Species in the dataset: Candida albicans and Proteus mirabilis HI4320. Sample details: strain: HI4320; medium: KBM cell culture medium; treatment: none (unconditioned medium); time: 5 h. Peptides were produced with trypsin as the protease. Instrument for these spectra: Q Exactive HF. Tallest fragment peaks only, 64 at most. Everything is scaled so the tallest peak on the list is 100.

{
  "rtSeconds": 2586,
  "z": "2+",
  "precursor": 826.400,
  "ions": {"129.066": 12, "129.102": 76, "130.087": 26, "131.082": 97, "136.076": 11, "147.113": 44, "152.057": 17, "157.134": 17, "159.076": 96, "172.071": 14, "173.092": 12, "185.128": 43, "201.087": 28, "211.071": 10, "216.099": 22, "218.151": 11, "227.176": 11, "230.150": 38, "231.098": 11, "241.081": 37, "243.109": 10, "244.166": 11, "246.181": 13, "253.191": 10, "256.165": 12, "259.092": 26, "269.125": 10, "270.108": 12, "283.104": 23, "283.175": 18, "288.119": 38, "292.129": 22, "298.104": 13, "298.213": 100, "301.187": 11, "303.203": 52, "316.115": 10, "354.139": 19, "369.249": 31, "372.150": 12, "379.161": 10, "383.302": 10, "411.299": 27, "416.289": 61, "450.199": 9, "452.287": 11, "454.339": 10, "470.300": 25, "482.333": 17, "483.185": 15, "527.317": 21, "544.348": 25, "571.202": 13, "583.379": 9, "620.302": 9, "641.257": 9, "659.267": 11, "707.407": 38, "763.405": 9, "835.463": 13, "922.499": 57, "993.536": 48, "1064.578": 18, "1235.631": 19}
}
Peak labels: {"y(1) +K": 147.113, "y(2) +V": 246.181, "y(3) +G": 303.203, "y(4) +L": 416.289, "y(5) +Q": 544.348, "y(6) +Y": 707.407, "y(7) +Q": 835.463, "y(8) +S": 922.499, "y(9) +A": 993.536, "y(10) +A": 1064.578, "y(12) +GN": 1235.631, "b(2) +SA": 159.076, "b(3) +E": 288.119, "b(7)": 659.267, "y(1)-H2O": 129.102, "y(1)-NH3": 130.087, "y(5)-NH3": 527.317, "b(3)-H2O": 270.108, "b(6)-NH3": 571.202, "b(7)-H2O": 641.257, "a(2)": 131.082, "internal GN": 172.071, "internal AE-CO": 173.092, "internal AE": 201.087, "internal SQ": 216.099, "internal EE-CO": 231.098, "internal EE-H2O": 241.081, "internal GNA": 243.109, "internal EE": 259.092, "internal QY": 292.129, "internal EEG-H2O": 298.104, "internal EEG": 316.115, "internal EGNA": 372.150, "internal SQY": 379.161, "internal ASQY": 450.199, "imm(Y)": 136.076}
Peptide call: SAEEGNAASQYQLGVK
How sure: 99%
Elemental formula: C69H110N20O27
Explained intensity: 65%
Source protein: Exported protein (PMI0007, B4F2V3)
Organism: Proteus mirabilis
Precursor neutral mass: 1650.785 Da
Order not shown by the fragments: S1-A2, G5-N6